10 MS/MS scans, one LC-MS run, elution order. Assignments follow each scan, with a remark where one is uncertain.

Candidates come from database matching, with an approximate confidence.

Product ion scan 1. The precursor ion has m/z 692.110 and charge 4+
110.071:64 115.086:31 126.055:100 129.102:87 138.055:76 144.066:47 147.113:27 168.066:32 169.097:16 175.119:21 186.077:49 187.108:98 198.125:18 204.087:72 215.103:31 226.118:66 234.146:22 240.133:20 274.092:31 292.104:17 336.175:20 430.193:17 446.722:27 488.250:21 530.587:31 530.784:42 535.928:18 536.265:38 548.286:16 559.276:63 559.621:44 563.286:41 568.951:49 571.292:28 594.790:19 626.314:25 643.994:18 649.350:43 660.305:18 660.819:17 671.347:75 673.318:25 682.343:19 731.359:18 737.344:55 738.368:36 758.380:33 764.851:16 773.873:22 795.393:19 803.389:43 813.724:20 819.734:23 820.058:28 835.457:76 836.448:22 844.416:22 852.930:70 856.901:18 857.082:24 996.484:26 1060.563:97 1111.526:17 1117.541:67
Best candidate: DRGNKPSHGSSKPQEVPQSVTATAASK via the M+1 peak
Posterior probability: 90%
Fragment annotation: 110.071 imm(H) | 129.102 y1-H2O | 147.113 y1 | 234.146 y2 | 446.722 b8 2+ | 530.784 y11 2+ | 535.928 b15 3+ | 536.265 b15 3+ M+1 | 568.951 b16 3+ | 571.292 b5 | 626.314 b12 2+ | 643.994 b18 3+ | 649.350 y7 | 803.389 b15 2+ | 835.457 y9 | 844.416 b25 3+ | 852.930 b16 2+ | 1060.563 y11

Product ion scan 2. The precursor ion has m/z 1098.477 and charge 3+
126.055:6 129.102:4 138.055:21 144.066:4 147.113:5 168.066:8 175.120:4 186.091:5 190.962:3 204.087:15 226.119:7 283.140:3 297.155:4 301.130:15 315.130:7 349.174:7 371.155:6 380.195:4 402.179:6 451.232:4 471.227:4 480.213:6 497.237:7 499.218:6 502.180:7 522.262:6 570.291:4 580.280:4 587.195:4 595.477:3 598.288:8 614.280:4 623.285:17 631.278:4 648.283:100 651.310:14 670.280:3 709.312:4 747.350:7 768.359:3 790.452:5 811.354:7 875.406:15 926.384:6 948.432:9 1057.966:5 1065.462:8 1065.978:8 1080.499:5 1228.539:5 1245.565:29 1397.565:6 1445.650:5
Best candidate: NAEQN(+0.98)GPVDGQGDNPGPQAAEPGTDGAVPSDSDK via the M+1 peak
Posterior probability: 85%
Fragment annotation: 129.102 y1-H2O | 147.113 y1 | 186.091 b2 | 226.119 internal-PQ | 283.140 internal-GPQ | 297.155 internal-PQA | 315.130 b3 | 349.174 y3 | 371.155 internal-PGTD | 380.195 internal-PGPQ | 451.232 internal-PGPQA | 497.237 internal-PVDGQ | 499.218 internal-PGTDGA | 502.180 internal-PSDSD | 614.280 y13-H2O 2+ | 623.285 y13 2+ | 648.283 y6 | 747.350 y7 | 811.354 b8 | 875.406 y9 | 926.384 b9 | 948.432 y20 2+ | 1228.539 y13-NH3 | 1245.565 y13 | 1397.565 b14 | 1445.650 y15

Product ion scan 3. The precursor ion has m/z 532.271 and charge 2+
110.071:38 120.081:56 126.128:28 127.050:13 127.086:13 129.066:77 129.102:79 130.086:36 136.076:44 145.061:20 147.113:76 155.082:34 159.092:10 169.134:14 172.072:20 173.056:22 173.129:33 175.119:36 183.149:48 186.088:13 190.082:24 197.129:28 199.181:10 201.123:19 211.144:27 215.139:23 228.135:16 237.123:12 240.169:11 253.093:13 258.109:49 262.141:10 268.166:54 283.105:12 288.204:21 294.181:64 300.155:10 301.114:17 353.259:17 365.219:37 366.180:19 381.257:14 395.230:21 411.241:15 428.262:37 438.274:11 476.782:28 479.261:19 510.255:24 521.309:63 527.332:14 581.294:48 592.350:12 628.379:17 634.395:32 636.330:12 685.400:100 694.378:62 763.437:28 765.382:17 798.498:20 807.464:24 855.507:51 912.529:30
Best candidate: N(+0.98)GQELGVAFK
Posterior probability: 95%
Fragment annotation: 120.081 imm(F) | 129.102 y1-H2O | 130.086 y1-NH3 | 145.061 a2 | 147.113 y1 | 173.056 b2 | 228.135 internal-GVA | 283.105 b3-H2O | 294.181 y2 | 300.155 internal-ELG | 301.114 b3 | 365.219 y3 | 521.309 y5 | 634.395 y6 | 763.437 y7

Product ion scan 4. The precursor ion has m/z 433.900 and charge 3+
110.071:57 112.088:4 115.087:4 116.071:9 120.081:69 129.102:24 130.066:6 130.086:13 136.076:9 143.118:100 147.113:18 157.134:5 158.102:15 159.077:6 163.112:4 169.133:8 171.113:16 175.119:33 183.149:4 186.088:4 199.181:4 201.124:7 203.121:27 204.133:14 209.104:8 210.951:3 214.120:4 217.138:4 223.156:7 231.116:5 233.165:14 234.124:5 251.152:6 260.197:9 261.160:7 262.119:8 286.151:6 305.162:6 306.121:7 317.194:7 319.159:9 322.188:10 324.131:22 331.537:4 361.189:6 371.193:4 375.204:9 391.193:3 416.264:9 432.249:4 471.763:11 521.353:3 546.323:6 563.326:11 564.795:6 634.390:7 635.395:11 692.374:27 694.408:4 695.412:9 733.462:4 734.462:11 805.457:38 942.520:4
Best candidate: GLDAHLEQIFR via the M+1 peak
Posterior probability: 99%
Fragment annotation: 110.071 imm(H) | 112.088 imm(R-NH3) | 120.081 imm(F) | 143.118 a2 | 171.113 b2 | 175.119 y1 | 209.104 internal-AH | 223.156 internal-HL-CO | 233.165 internal-IF-CO | 251.152 internal-HL | 261.160 internal-IF | 305.162 y2-NH3 | 322.188 y2 | 324.131 internal-DAH | 371.193 internal-LEQ | 471.763 y7 2+ | 563.326 y4 | 564.795 y9 2+ | 692.374 y5 | 805.457 y6 | 942.520 y7

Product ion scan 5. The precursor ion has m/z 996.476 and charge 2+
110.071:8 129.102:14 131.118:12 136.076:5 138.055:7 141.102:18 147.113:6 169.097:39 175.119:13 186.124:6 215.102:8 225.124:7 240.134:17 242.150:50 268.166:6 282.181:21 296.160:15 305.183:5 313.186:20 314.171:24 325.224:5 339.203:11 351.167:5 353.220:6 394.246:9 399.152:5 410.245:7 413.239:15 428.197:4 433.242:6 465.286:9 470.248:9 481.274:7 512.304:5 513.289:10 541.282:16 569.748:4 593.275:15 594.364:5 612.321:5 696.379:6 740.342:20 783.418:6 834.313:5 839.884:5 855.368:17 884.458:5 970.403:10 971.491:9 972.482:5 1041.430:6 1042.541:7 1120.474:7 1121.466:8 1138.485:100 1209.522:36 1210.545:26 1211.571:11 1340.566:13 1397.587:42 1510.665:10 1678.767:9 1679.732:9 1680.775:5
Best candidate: LQAPALGMAPADDFC(+57.02)QGTK via the M+1 peak
Posterior probability: 99%
Fragment annotation: 129.102 y1-H2O | 141.102 internal-AP-CO | 147.113 y1 | 169.097 internal-AP | 225.124 b2-NH3 | 240.134 internal-APA | 242.150 b2 | 282.181 internal-PAL | 296.160 b3-NH3 | 305.183 y3 | 313.186 b3 | 339.203 internal-PALG | 353.220 internal-APAL | 399.152 internal-PADD | 410.245 b4 | 433.242 y4 | 470.248 internal-PALGM | 481.274 b5 | 541.282 internal-PALGMA | 569.748 y10 2+ | 593.275 y5 | 594.364 b6 | 740.342 y6 | 839.884 y16 2+ | 855.368 y7 | 970.403 y8 | 1041.430 y9 | 1120.474 y10-H2O | 1121.466 y10-NH3 | 1138.485 y10 | 1209.522 y11 | 1340.566 y12 | 1397.587 y13 | 1510.665 y14 | 1678.767 y16

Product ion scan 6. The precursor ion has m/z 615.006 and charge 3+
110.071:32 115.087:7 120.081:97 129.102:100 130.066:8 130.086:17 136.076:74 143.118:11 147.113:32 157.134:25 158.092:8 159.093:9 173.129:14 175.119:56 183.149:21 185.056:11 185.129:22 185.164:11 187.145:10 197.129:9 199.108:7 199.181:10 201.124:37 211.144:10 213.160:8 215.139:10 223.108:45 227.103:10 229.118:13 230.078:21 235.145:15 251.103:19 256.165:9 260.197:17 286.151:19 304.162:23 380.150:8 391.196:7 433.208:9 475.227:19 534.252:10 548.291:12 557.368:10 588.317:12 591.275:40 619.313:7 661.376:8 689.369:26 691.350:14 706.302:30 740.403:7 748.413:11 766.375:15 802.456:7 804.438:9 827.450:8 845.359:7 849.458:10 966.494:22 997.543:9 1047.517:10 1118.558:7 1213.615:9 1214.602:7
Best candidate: KVLAAFSEGLSHLDN(+0.98)LK
Posterior probability: 55%
Fragment annotation: 110.071 imm(H) | 120.081 imm(F) | 129.102 y1-H2O | 130.086 y1-NH3 | 147.113 y1 | 211.144 b2-NH3 | 260.197 y2 | 740.403 y6 | 849.458 y16-NH3 2+ | 997.543 y9 | 1213.615 y11

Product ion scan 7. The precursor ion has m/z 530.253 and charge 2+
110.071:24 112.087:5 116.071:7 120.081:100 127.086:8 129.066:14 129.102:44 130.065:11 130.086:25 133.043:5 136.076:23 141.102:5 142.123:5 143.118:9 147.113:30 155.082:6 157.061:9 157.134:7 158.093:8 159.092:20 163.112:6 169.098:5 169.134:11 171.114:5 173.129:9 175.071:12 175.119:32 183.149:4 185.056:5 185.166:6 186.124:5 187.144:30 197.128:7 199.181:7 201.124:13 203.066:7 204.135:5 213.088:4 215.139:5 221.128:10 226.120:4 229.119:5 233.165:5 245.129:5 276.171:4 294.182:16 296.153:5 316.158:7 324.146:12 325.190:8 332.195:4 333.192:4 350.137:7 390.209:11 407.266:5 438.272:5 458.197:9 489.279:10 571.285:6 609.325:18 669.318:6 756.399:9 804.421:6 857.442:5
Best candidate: N(+0.98)STFSDLFK
Posterior probability: 98%
Fragment annotation: 120.081 imm(F) | 129.102 y1-H2O | 130.086 y1-NH3 | 147.113 y1 | 175.071 a2 | 185.056 b2-H2O | 203.066 b2 | 276.171 y2-H2O | 294.182 y2 | 350.137 internal-FSD | 407.266 y3 | 609.325 y5 | 756.399 y6 | 857.442 y7

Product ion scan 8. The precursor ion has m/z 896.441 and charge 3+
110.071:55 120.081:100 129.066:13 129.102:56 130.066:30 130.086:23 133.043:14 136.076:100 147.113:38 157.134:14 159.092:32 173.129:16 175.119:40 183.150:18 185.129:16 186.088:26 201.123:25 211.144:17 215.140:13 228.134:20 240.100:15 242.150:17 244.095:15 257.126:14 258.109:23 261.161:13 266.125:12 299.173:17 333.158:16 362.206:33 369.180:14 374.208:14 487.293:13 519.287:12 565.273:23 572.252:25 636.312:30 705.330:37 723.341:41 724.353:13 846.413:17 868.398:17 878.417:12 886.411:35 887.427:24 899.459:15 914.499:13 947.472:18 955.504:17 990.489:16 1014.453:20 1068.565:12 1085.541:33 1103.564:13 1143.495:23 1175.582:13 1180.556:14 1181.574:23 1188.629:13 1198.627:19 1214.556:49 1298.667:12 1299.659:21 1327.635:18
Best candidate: HQADIASYQEAIQQLDNELRN(+0.98)TK via the M+1 peak
Posterior probability: 60%
Other candidates: HQADIASYQEAIQQLDN(+0.98)ELRNTK via the M+1 peak 30%
Fragment annotation (top candidate): 110.071 imm(H) | 129.102 y1-H2O | 130.086 y1-NH3 | 136.076 imm(Y) | 147.113 y1 | 157.134 internal-IA-CO | 185.129 internal-IA | 240.100 internal-QE-H2O | 242.150 internal-IQ | 244.095 internal-NE | 257.126 internal-QQ | 258.109 internal-QE | 266.125 b2 | 519.287 y4 | 565.273 b5 | 572.252 b10 2+ | 636.312 b6 | 705.330 b7-H2O | 723.341 b7 | 868.398 b8-H2O | 886.411 b8 | 990.489 y8 | 1014.453 b9 | 1085.541 y9-H2O | 1103.564 y9 | 1143.495 b10 | 1175.582 y20 2+ | 1214.556 b11 | 1327.635 b12

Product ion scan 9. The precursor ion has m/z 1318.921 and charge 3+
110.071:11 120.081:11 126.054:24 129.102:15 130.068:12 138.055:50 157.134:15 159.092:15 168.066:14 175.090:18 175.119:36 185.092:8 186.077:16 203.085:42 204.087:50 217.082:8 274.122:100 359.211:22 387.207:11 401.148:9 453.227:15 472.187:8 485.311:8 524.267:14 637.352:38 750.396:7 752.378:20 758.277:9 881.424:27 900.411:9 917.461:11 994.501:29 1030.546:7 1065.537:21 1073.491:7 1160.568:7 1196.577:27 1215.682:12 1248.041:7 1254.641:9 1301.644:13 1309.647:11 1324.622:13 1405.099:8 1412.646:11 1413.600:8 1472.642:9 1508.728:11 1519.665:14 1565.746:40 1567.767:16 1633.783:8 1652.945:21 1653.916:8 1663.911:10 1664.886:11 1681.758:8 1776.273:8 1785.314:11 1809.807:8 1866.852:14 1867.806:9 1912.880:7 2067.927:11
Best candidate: MAAISESNIN(+0.98)VC(+57.02)GSHC(+57.02)GVSIGEDGPSQMALEDLAMFR
Posterior probability: 80%
Other candidates: MAAISESNINVC(+57.02)GSHC(+57.02)GVSIGEDGPSQMALEDLAMFR via the M+1 peak 5%
Either deamidation, or the instrument picked a heavier isotope.
Fragment annotation (top candidate): 110.071 imm(H) | 120.081 imm(F) | 175.090 a2 | 175.119 y1 | 185.092 internal-PS | 203.085 b2 | 217.082 internal-SE | 274.122 b3 | 359.211 a4 | 387.207 b4 | 453.227 y3 | 524.267 y4 | 637.352 y5 | 752.378 y6 | 881.424 y7 | 900.411 b9-NH3 | 994.501 y8 | 1065.537 y9 | 1073.491 b21 2+ | 1196.577 y10 | 1324.622 y11 | 1472.642 b29-NH3 2+ | 1508.728 y13 | 1519.665 y28 2+ | 1565.746 y14 | 1776.273 y33-NH3 2+ | 1809.807 y16 | 1866.852 y17 | 1867.806 y35-H2O 2+

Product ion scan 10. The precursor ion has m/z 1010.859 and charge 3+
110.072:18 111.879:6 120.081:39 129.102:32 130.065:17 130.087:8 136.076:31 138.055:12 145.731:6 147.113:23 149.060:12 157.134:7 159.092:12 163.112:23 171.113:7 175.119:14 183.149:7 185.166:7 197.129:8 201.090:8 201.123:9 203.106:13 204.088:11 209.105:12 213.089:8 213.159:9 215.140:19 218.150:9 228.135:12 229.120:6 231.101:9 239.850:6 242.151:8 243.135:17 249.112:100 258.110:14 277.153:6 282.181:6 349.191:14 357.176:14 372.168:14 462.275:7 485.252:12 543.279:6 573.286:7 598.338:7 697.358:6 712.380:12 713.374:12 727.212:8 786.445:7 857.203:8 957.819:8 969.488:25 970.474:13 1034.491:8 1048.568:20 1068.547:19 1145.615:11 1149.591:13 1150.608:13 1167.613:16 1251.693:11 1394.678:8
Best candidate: AHYILNEQVVQELTELTFYYLIMAK via the M+1 peak
Posterior probability: 90%
Other candidates: AHYILNEQVVQ(+0.98)ELTELTFYYLIMAK 10%
Either deamidation, or the instrument picked a heavier isotope.
Fragment annotation (top candidate): 110.072 imm(H) | 120.081 imm(F) | 129.102 y1-H2O | 130.087 y1-NH3 | 136.076 imm(Y) | 147.113 y1 | 201.123 y2-NH3 | 209.105 b2 | 218.150 y2 | 349.191 y3 | 357.176 internal-LNE | 372.168 b3 | 462.275 y4 | 485.252 b4 | 598.338 b5 | 712.380 b6 | 969.488 b8 | 1068.547 b9 | 1167.613 b10

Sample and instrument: The sample was taken from Oryctolagus cuniculus. Brain-derived extracellular vesicles were isolated from young rabbits with tuberculous meningitis (Mycobacterium tuberculosis infection) and from age-matched uninfected controls. Label-free proteomics compared the EV protein content between infected and uninfected animals, with 5 animals per group. Brain tissue EVs isolated by differential centrifugation and size exclusion chromatography; SDS solubilization, trypsin/LysC digestion, C18 desalting; nanoLC-MS/MS on Orbitrap Exploris 240, 110 min gradient, label-free. Recorded for this sample: material: brain-derived extracellular vesicles. enzyme=trypsin. Measured on Orbitrap Exploris 240.